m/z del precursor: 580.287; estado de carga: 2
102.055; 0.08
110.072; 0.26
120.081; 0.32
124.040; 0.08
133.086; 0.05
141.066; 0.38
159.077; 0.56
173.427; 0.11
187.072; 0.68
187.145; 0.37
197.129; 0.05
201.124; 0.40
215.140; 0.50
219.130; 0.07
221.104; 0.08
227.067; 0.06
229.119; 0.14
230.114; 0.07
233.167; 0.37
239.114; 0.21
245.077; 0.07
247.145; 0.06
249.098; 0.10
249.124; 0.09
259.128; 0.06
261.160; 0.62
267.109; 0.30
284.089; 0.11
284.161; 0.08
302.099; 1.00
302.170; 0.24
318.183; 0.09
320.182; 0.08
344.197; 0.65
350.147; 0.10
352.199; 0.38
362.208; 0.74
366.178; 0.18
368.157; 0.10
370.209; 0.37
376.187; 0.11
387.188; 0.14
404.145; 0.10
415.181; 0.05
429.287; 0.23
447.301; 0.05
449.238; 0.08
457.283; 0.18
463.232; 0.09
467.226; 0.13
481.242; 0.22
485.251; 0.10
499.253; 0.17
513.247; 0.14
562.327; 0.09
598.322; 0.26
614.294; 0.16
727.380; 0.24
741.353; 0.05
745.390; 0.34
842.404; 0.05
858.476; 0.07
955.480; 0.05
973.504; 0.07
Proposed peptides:
#1 GEDLFVEHTI, uncertain
#2 GEDLFVEHTL, uncertain
Precursor neutral mass: 1158.559 Da
Peak labels (first sequence): immonium E at 102.055; immonium H at 110.072; immonium F at 120.081; a(2) at 159.077; b(2) at 187.072; internal DL-CO at 201.124; y(2)-H2O at 215.140; internal HT-H2O at 221.104; internal ED-H2O at 227.067; internal DL at 229.119; internal LF-CO at 233.167; internal HT at 239.114; internal ED at 245.077; internal FV at 247.145; internal EH-H2O at 249.098; internal LF at 261.160; internal EH at 267.109; b(3)-H2O at 284.089; b(3) at 302.099; internal EHT-H2O at 350.147; y(3)-H2O at 352.199; internal VEH at 366.178; internal EHT at 368.157; y(3) at 370.209; internal DLF at 376.187; a(4) at 387.188; b(4) at 415.181; internal VEHT at 467.226; y(4)-H2O at 481.242; y(4) at 499.253; internal FVEH at 513.247; y(5) at 598.322; y(6)-H2O at 727.380; y(6) at 745.390; y(7) at 858.476; y(8) at 973.504

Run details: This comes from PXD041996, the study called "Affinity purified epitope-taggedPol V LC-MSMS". Species: Arabidopsis thaliana. Sample details: strain: T87 cell line; material: cultured cells; genotype: stably expressing 3xFLAG-10xHis-NRPE1 and GFP; extract: anti-FLAG affinity purified Pol V complex; medium: JPL3 medium. The protein sample was treated with trypsin for digestion. Data were collected with HCD fragmentation on Q Exactive.